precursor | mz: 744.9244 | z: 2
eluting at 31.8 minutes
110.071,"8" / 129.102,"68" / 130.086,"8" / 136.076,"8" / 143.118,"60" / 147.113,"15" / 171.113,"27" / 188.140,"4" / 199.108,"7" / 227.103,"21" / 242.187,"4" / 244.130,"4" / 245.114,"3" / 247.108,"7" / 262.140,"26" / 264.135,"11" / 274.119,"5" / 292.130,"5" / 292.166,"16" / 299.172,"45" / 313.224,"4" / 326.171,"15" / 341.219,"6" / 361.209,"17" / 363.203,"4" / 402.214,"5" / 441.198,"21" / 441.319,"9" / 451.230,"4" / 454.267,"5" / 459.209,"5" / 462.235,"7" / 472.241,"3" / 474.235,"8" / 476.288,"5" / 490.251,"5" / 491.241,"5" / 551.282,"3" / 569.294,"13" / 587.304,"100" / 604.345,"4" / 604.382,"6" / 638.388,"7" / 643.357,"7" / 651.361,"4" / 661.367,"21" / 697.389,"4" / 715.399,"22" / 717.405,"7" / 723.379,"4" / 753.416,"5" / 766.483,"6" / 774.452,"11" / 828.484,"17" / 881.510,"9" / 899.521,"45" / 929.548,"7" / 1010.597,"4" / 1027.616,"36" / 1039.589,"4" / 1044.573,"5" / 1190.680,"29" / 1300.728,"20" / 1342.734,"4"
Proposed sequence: GIQYKALKPEVDK - confident, 99%
Modified residues: none
Calculated monoisotopic mass: 1487.8348 Da
Precursor error: -0.4 ppm
Intensity explained: 87%
Cleavages seen: 11 of 12
Taxon: Homo sapiens
Measured neutral mass: 1487.834 Da
Labelled peaks: {"129.102": "y1-H2O", "130.086": "y1-NH3", "136.076": "imm Y", "143.118": "a2", "147.113": "y1", "171.113": "b2", "199.108": "internal-PE-CO", "227.103": "internal-PE", "242.187": "internal-LK", "244.130": "y2-H2O", "245.114": "y2-NH3", "262.140": "y2", "264.135": "internal-QY-CO", "292.130": "internal-QY", "292.166": "internal-YK", "299.172": "b3", "313.224": "internal-KAL", "326.171": "internal-PEV", "361.209": "y3", "363.203": "internal-YKA", "441.198": "internal-PEVD", "441.319": "internal-KALK", "454.267": "internal-KPEV", "462.235": "b4", "472.241": "y4-H2O", "476.288": "internal-YKAL", "490.251": "y4", "569.294": "y5-H2O", "587.304": "y5", "643.357": "b6-H2O", "651.361": "y11-NH3 2+", "661.367": "b6", "697.389": "y6-H2O", "715.399": "y6", "774.452": "b7", "828.484": "y7", "881.510": "y8-H2O", "899.521": "y8", "1010.597": "y9-NH3", "1027.616": "y9", "1190.680": "y10", "1300.728": "y11-H2O", "1342.734": "b12"}

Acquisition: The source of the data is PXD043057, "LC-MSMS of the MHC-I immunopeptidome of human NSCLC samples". The sample analysed here came from Homo sapiens. Experimental condition: material: lung tumor tissue; clinical group: non-small cell lung carcinoma; extract: MHC class I immunoprecipitation (W6/32), eluted peptides. Protease treatment was omitted before the peptides were measured. MS used: orbitrap.